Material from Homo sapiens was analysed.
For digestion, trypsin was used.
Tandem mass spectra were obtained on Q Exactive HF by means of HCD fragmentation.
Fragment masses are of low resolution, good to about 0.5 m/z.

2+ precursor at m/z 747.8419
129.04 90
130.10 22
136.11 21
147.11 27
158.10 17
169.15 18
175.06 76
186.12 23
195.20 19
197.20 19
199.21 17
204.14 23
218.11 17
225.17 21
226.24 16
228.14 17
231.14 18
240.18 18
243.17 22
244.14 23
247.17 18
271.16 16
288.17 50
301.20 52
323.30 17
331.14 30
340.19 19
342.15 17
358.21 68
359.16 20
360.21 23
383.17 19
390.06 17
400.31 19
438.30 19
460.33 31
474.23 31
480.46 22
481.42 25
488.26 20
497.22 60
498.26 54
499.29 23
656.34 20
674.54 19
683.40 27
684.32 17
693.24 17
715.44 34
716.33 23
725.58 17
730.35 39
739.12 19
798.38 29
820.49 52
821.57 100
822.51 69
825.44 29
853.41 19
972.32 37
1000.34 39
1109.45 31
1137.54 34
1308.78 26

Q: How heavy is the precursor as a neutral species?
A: 1493.669 Da, obtained as 2 × (m/z − 1.00728).

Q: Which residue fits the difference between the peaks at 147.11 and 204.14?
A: The step is 57.03; glycine (G) has residue mass 57.02 and matches it.

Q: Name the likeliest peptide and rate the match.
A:
  RSDDMFTFHGPGK (very high, 99%)

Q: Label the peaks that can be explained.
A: a1 or y1-H2O (129.04), y1 (147.11), y2-H2O (186.12), y2 (204.14), b2 (244.14), y3 (301.20), a3 (331.14), y4-H2O (340.19), b3-NH3 (342.15), y4 (358.21), b3 (359.16), b4 (474.23), precursor-H2O^2 (739.12), b7 (853.41), b8 (1000.34), b9 (1137.54)

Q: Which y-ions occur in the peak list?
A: y1, y2, y3 and y4.